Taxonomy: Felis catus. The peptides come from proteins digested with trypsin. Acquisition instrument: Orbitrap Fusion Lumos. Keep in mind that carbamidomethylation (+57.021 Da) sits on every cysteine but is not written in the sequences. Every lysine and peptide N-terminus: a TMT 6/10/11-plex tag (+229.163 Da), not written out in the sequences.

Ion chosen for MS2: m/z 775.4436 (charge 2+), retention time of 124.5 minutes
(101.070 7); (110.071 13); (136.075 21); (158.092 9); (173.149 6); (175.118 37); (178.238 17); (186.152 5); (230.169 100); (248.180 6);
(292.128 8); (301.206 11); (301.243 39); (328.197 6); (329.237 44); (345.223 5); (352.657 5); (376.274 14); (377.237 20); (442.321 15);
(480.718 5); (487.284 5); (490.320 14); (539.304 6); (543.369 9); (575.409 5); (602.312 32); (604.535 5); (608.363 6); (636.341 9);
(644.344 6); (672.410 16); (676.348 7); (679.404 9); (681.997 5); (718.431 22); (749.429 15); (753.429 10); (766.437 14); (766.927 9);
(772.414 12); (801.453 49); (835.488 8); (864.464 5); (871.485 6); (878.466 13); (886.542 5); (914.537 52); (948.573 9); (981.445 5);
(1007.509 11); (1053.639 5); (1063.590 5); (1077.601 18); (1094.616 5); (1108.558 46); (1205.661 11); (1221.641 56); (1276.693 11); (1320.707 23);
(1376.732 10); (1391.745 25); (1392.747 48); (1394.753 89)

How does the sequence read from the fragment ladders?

Since the precursor at m/z 775.4436 has charge 2+, its neutral mass is 1548.873 Da.

y series, reading in from the C-terminus, initial value water plus a proton (19.018):
y1 175.118: +156.100 = R
y3 345.223: +170.105 = a gap that fits A + V, or G + L/I (order open)
y5 636.341: +291.118 = a gap that fits Q + Y (order open)
y6 749.429: +113.088 = L/I
y7 878.466: +129.037 = E
y8 1007.509: +129.043 = E
y9 1108.558: +101.049 = T
y10 1221.641: +113.083 = L/I
From the last y ion up to MH+: 328.24 = V with the terminal +229.16

b series (read from the N-terminus; start 1.007, a proton):
b1 329.237: +328.230 = V with the terminal +229.16
b2 442.321: +113.084 = L/I
b3 543.369: +101.048 = T
b4 672.410: +129.041 = E
b5 801.453: +129.043 = E
b6 914.537: +113.084 = L/I
b7 1077.601: +163.064 = Y
b8 1205.661: +128.060 = Q
b9 1276.693: +71.032 = A
Going from the last b ion to the whole peptide (MH+ minus water): 255.18 = a gap that fits R + V (order open)

From b 1276.693, y 175.118 and the neutral mass: 99.08 = V

VLTEELYQAVR matches; calculated mass 1548.871 Da. The masses do not tell L from I, so that choice is not read from the ladders.

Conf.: almost certain, 99%
Assigned peaks:
| m/z | ion |
|---|---|
| 101.070 | imm. Q |
| 136.075 | imm. Y |
| 158.092 | y1-17 |
| 175.118 | y1 |
| 230.169 | tag ion |
| 292.128 | internal YQ |
| 301.243 | a1 |
| 328.197 | y3-17 |
| 329.237 | b1 |
| 345.223 | y3 |
| 442.321 | b2 |
| 543.369 | b3 |
| 636.341 | y5 |
| 672.410 | b4 |
| 749.429 | y6 |
| 766.437 | precursor-18^2 |
| 766.927 | precursor-17^2 |
| 801.453 | b5 |
| 878.466 | y7 |
| 886.542 | a6 |
| 914.537 | b6 |
| 1007.509 | y8 |
| 1077.601 | b7 |
| 1108.558 | y9 |
| 1205.661 | b8 |
| 1221.641 | y10 |
| 1276.693 | b9 |